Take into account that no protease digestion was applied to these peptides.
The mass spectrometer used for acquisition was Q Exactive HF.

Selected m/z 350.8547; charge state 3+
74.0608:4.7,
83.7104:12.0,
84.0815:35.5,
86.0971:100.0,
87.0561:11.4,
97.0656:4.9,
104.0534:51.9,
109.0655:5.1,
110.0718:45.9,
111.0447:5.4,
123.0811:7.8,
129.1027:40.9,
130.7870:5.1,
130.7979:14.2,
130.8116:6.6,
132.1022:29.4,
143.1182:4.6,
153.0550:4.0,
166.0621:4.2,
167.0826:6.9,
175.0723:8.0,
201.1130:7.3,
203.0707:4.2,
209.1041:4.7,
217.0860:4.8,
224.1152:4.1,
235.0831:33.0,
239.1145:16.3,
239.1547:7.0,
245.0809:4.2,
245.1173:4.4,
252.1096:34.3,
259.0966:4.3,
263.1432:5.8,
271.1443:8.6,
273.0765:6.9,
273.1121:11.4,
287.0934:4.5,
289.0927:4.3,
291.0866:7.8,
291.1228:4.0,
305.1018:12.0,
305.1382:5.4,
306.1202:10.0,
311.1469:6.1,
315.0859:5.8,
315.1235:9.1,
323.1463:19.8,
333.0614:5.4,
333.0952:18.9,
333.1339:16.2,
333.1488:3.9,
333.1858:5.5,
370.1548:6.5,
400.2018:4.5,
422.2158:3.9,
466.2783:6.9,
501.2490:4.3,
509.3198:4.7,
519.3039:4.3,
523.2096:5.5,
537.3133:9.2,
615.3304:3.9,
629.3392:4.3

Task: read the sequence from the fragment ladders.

The 3+ precursor at m/z 350.8547 corresponds to a neutral mass of 1049.542 Da.

The y ions, taken from the C-terminus, build up from water plus a proton (19.018):
y1 132.1022: +113.0844 = L/I
y2 263.1432: +131.0410 = M
y3 400.2018: +137.0586 = H
y4 501.2490: +101.0472 = T
y5 629.3392: +128.0902 = K
From the final y ion to the whole peptide (MH+): 421.21 = a gap, not read here

Stepping through the b ions from the N-terminus, beginning from a proton (1.007):
b2 252.1096: +251.1023 = a gap consistent with H + N
b3 323.1463: +71.0367 = A
b4 422.2158: +99.0695 = V

Reading, N- to C-terminus: [gap 251.1023]AVKTHML (unresolved stretches are given as masses). Mass does not tell L from I, so L stands for either.

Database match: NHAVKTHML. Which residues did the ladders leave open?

Gap 251.1023 -> NH (251.102)
The whole peptide comes to 1049.544 Da, against 1049.542 measured.

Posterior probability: 99%
Assignments: 132.1022 -> y1 +L | 263.1432 -> y2 +M | 400.2018 -> y3 +H | 501.2490 -> y4 +T | 629.3392 -> y5 +K | 252.1096 -> b2 +NH | 323.1463 -> b3 +A | 422.2158 -> b4 +V | 235.0831 -> b2-NH3 | 305.1382 -> b3-H2O | 306.1202 -> b3-NH3 | 87.0561 -> a1 | 224.1152 -> a2 | 209.1041 -> internal HA | 239.1145 -> internal TH | 370.1548 -> internal THM | 466.2783 -> internal VKTH | 74.0608 -> T immonium | 84.0815 -> K-NH3 immonium | 86.0971 -> L/I immonium | 104.0534 -> M immonium | 110.0718 -> H immonium